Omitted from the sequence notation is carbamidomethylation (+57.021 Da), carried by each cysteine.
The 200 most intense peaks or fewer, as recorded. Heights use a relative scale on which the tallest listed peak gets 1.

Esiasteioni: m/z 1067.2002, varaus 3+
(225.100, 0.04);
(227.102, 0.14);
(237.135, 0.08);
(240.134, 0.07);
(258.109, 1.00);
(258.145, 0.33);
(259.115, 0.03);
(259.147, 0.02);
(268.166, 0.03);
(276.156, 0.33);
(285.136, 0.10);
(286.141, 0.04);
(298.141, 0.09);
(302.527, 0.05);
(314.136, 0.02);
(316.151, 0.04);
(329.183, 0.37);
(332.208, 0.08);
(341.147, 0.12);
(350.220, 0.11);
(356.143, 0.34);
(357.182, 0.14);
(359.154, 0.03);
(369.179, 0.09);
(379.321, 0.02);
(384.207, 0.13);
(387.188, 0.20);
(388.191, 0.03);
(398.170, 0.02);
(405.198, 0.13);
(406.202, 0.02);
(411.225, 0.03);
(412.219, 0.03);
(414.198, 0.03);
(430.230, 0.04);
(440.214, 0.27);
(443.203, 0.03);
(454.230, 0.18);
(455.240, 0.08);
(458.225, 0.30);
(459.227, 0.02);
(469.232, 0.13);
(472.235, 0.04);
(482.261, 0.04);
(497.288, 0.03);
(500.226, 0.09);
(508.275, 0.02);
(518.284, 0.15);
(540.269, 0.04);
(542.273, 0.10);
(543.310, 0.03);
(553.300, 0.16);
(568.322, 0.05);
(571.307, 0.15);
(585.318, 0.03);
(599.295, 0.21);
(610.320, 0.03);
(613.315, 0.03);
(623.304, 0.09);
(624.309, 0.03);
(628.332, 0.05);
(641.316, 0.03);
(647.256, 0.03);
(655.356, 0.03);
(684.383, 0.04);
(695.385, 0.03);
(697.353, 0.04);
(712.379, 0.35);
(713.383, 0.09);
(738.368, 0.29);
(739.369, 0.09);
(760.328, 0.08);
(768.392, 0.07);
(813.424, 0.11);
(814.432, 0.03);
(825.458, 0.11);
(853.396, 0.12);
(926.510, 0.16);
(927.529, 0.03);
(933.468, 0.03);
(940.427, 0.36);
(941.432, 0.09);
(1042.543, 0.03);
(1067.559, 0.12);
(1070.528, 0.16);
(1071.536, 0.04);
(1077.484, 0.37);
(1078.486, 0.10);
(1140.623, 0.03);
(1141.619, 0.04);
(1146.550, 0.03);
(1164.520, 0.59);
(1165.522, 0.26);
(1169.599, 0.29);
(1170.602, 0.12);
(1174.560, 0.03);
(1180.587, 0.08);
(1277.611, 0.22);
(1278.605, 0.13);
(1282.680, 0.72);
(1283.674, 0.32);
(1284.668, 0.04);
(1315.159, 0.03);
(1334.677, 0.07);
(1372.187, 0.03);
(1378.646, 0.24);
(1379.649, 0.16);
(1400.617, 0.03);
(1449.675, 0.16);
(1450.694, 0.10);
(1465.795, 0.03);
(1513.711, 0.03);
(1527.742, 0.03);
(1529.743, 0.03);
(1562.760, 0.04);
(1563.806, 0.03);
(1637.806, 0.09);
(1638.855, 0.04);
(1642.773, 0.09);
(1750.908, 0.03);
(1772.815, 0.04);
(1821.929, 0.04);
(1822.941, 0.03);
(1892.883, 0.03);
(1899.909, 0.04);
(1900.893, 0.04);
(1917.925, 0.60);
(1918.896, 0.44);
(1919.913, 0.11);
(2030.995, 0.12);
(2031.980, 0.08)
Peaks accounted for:
ion	m/z
b3	258.109
b13	1282.680
y17	1917.925
y10	1164.520
y9	1077.484
a4	329.183
y8	940.427
internal PEE	356.143
y2-H2O	258.145
y2	276.156
b13 isotope	1283.674
b5	458.225
b12	1169.599
y6	738.368
b5-H2O	440.214
y10 isotope	1165.522
y12	1378.646
y11	1277.611
y3-H2O	387.188
b11	1070.528
b6-H2O	553.300
y12 isotope	1379.649
y13	1449.675
y4	518.284
b6	571.307
internal PE	227.102
b4	357.182
y11 isotope	1278.605
y3	405.198
internal IPEE	469.232
b12 isotope	1170.602
y18	2030.995
y7	853.396
internal HVI	350.220
internal FH	285.136
y9 isotope	1078.486
y8 isotope	941.432
y6 isotope	739.369
b16	1637.806
internal DVT-H2O	298.141
internal AFHV	455.240
internal HV	237.135
b9-H2O	768.392
b7	628.332
internal DVT	316.151
b13 2nd isotope	1284.668
internal ADV	286.141
y17-H2O	1899.909
b11 isotope	1071.536
b18	1821.929
a5	430.230
b8-H2O	697.353
y14	1562.760
internal PEELA	540.269
internal SH	225.100
internal PEELAT	641.316
b18 isotope	1822.941
b3 isotope	259.115
internal FHVI	497.288
b7-H2O	610.320
y24++	1315.159
internal SAFH	443.203
b17	1750.908
b10	933.468
y3-H2O isotope	388.191
b5 isotope	459.227
y2-H2O isotope	259.147
y3 isotope	406.202
Suggested sequence: AADVTLGSAFHVIPEELATLSHSDGYLEEK (0.99)
Mods: none | Elemental formula: C142H219N35O49 | Monoisotopic mass: 3198.5721 Da | Mass error: +2.1 ppm | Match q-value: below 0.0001 | Stretches of unproven order: A1-D3, S8-F10, P14-E16, G25-Y26, E29-K30

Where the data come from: Species: Microbacterium sp. Sample conditions: strain: HG3. Proteolysis was carried out with trypsin. Recorded on Q Exactive HF.